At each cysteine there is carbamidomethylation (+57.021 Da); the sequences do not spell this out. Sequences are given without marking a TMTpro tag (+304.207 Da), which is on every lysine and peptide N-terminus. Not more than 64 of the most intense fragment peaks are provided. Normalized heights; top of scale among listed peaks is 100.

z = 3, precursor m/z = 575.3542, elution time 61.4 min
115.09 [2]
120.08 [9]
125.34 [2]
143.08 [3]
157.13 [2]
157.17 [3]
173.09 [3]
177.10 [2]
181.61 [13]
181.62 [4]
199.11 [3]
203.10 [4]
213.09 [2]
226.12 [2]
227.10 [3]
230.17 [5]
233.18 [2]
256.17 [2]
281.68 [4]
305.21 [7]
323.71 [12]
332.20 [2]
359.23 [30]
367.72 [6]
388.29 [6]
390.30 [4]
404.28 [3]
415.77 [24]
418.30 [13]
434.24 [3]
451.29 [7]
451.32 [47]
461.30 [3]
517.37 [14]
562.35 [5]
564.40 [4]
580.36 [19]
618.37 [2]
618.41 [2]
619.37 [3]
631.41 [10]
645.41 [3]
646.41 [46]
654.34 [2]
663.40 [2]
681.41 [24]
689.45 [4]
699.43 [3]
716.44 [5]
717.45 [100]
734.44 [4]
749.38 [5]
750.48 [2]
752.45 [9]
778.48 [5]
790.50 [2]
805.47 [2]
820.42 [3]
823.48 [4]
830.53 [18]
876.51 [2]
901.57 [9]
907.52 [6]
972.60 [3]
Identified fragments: y1 = 451.32 | y2 = 580.36 | y3 = 681.41 | y4 = 752.45 | y5 = 823.48 | b1 = 418.30 | b2 = 517.37 | b3 = 646.41 | b4 = 717.45 | b5 = 830.53 | b6 = 901.57 | b7 = 972.60 | y2-H2O = 562.35 | y2-H2O++ = 281.68 | y3-H2O = 663.40 | y3-H2O++ = 332.20 | y4-H2O = 734.44 | y4-H2O++ = 367.72 | y5-H2O = 805.47 | y6-H2O = 876.51 | b4-H2O = 699.43 | a1 = 390.30 | a3 = 618.41 | a4 = 689.45 | int AA-CO = 115.09 | int AA = 143.08 | int AT = 173.09 | int ALA = 256.17 | tag ion = 305.21
Peptide matches:
- LVEALAAATEK, probability 99%
Mods: only the fixed ones; Monoisotopic mass: 1723.0377 Da; Precursor error: +1.8 ppm; Cleavages seen: 10 of 10; Measured neutral mass: 1723.041 Da

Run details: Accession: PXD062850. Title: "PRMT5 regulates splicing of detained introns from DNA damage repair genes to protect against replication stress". Sample species: Homo sapiens. Proteolytic enzyme: trypsin. MS instrument: Orbitrap Eclipse | fragmentation: HCD.